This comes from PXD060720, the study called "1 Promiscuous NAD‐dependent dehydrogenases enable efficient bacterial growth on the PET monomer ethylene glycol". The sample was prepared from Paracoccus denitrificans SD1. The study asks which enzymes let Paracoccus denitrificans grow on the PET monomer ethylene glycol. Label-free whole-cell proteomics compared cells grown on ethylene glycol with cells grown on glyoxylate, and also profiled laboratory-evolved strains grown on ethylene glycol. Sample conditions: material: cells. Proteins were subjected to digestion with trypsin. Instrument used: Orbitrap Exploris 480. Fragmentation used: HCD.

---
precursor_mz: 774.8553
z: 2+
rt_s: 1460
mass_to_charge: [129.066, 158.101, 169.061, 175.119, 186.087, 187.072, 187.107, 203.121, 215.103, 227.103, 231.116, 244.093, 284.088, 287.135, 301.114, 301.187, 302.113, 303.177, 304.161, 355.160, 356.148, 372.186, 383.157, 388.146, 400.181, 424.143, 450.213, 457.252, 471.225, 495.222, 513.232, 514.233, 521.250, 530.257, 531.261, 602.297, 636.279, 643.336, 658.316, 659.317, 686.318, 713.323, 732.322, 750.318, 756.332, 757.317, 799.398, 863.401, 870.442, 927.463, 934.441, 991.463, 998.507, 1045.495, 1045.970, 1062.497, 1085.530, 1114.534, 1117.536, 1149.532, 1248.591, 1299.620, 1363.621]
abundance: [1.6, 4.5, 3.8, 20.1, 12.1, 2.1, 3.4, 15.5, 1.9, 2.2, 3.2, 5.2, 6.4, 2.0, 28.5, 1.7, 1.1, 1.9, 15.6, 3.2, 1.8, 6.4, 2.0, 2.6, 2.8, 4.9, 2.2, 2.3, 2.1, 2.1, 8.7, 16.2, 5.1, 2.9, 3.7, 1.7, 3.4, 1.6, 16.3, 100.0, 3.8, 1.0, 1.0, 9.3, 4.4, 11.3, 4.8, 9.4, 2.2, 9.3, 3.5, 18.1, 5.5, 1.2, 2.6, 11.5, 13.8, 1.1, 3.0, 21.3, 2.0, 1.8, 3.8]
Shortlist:
- GQDVSAGALNDAM(ox)QR (almost certain)
Molecular formula: C60H101N21O25S | Matched intensity: 47% | Residues the ladder does not order: G1-Q2
Identified fragments: b2-NH3 (169.061) | y1 (175.119) | b2 (186.087) | b3-NH3 (284.088) | internal-SAGA (287.135) | b3 (301.114) | y2 (303.177) | a4 (372.186) | b4-NH3 (383.157) | b4 (400.181) | y3 (450.213) | y4-CH4SO (457.252) | y4 (521.250) | y5 (636.279) | y6-CH4SO (686.318) | y6 (750.318) | b9 (799.398) | y7 (863.401) | y8-CH4SO (870.442) | y9-CH4SO (927.463) | y8 (934.441) | y9 (991.463) | y10-CH4SO (998.507) | y10 (1062.497) | y11-CH4SO (1085.530) | y11 (1149.532) | y12 (1248.591) | y13-CH4SO (1299.620) | y13 (1363.621)